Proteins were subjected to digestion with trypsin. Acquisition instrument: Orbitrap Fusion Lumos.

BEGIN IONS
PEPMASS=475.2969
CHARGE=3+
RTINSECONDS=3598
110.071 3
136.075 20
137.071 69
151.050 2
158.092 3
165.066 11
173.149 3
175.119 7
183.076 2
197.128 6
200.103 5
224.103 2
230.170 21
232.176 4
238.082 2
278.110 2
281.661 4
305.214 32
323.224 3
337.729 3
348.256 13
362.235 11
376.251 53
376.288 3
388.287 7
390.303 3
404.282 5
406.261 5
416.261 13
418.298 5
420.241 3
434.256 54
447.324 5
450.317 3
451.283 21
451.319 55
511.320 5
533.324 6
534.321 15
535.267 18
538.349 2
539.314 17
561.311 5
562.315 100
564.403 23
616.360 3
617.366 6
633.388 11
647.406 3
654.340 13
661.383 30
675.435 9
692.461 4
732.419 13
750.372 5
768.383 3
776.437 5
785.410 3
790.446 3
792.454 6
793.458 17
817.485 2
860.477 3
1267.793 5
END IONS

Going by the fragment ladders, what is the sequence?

From precursor m/z 475.2969 and charge 3+, the neutral mass comes to 1422.869 Da.

y-ion series, C-terminus onward, starting at 19.018 (water plus a proton):
y1 451.319: +432.301 = K(+304.21)
y2 564.403: +113.084 = L/I
y3 692.461: +128.058 = Q
Delta mass, final y ion to intact peptide (MH+): 731.42 = a gap, left open

b ladder (N-terminus first), start = proton (1.007):
b1 434.256: +433.249 = E with the terminal +304.21
b2 562.315: +128.059 = Q
b3 661.383: +99.068 = V
b4 732.419: +71.036 = A
b5 860.477: +128.058 = Q
Delta (MH+ - H2O - last b): 545.39 = a gap that may be K(+304.21) + L/I (this step gives no order)

So the match is (tmtpro)-EQVAQLK(tmtpro), and its mass works out to 1422.869 Da. The ladders do not distinguish L from I.

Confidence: confident
Annotated peaks: [(562.315, "b_2"), (451.319, "y_1"), (434.256, "b_1"), (305.214, "intact tag"), (661.383, "b_3"), (564.403, "y_2"), (534.321, "a_2"), (732.419, "b_4"), (633.388, "a_3"), (675.435, "y_3-NH3"), (200.103, "int. AQ"), (406.261, "a_1"), (692.461, "y_3"), (860.477, "b_5")]